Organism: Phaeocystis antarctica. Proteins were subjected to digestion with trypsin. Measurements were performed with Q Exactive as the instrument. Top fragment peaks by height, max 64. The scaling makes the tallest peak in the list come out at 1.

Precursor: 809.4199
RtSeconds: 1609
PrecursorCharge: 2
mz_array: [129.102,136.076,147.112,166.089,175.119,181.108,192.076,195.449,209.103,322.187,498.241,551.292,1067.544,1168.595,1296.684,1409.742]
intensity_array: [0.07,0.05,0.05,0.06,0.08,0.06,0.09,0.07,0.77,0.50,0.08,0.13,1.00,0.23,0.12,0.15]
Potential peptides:
1. AHLQTPPPASTEGVGR 0.90
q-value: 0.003
Order not shown by the fragments: A1-H2, P6-G15
Peak annotations:
y1 175.12
y11 1067.54
y12 1168.60
y14 1409.74
b2 209.10
b3 322.19
b5 551.29
a2 181.11